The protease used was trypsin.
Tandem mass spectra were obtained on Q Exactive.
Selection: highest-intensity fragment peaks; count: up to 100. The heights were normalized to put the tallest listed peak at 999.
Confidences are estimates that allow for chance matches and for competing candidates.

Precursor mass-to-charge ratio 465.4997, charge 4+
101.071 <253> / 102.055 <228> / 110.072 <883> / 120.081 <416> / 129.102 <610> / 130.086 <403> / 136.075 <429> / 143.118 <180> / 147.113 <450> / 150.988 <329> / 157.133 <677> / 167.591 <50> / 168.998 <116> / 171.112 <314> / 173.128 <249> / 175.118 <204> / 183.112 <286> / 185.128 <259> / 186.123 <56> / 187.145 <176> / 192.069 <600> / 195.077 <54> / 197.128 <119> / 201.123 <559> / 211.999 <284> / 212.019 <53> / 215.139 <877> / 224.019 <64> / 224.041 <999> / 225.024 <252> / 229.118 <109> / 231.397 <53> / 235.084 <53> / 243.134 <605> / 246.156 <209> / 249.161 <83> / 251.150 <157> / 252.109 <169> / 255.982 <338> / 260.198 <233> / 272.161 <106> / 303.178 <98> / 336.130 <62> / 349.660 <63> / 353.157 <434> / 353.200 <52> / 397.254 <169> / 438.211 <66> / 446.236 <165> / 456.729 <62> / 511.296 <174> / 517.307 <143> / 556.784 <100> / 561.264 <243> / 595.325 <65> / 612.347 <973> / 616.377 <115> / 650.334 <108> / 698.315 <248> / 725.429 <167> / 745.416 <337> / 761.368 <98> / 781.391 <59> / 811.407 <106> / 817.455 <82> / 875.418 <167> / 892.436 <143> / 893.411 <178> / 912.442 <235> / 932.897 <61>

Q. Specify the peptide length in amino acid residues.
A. 16 residues.

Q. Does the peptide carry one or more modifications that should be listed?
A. No modifications to list.

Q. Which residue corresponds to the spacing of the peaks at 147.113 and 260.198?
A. The difference is 113.085, which corresponds to leucine or isoleucine (L/I), residue mass 113.084.

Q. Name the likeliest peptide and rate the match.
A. IEVDNHIANQITNHIK [99%]

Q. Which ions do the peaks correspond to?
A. 147.113: y1 | 260.198: y2 | 397.254: y3 | 511.296: y4 | 612.347: y5 | 725.429: y6 | 243.134: b2 | 129.102: y1-H2O | 130.086: y1-NH3 | 595.325: y5-NH3 | 875.418: b8-NH3 | 438.211: b8-NH3^2 | 215.139: a2 | 353.157: TNH internal | 101.071: immonium Q | 102.055: immonium E | 110.072: immonium H

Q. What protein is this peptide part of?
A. Uncharacterized protein YqaP (yqaP, P45913), residues 74 to 89.

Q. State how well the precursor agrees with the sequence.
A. The calculated value is m/z 465.4997, and the resulting error is 0.0 ppm.

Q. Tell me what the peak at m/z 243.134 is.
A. The ion b2 accounts for m/z 243.134: the first 2 residues (IE), charge 1+.

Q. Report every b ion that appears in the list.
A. b2.